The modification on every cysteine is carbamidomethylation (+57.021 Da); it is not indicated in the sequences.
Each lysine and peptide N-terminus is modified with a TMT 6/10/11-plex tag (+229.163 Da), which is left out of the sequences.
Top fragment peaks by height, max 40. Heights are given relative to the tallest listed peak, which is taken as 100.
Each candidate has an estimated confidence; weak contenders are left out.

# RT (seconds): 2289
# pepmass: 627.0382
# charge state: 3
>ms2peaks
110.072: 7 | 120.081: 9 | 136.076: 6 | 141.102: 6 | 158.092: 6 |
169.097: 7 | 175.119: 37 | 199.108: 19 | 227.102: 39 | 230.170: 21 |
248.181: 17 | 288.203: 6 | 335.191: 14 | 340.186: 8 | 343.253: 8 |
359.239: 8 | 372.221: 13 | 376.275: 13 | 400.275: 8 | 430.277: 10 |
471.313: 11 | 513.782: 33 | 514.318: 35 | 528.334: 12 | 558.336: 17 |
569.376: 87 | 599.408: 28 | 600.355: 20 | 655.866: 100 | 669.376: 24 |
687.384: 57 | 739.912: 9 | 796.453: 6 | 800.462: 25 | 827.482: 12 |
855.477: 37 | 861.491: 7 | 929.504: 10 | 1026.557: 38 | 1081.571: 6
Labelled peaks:
- 175.12: y(1) +R
- 288.20: y(2) +L
- 569.38: y(5) +PAL
- 372.22: b(5)++
- 655.87: b(10)++
- 739.91: b(12)++ +PA
- 796.45: b(13)++ +L
- 158.09: y(1)-NH3
- 340.19: int PEI
- 230.17: whole tag
Possible peptides:
* AATNRPEILDPALLR 75%
* another sequence or form 25%
Precursor neutral mass: 1878.093 Da

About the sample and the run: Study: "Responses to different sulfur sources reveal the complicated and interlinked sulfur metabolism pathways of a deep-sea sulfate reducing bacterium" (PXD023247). The origin of the sample is Oceanidesulfovibrio marinus. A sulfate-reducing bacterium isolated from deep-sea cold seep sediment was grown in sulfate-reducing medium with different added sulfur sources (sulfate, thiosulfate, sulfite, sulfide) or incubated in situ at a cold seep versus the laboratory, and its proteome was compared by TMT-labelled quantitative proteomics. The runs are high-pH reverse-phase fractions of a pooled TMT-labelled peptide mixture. Sample conditions: run type: fraction series; strain: CS1; material: cells. Protein cleavage by trypsin. Recorded with HCD fragmentation (instrument: Q Exactive Plus).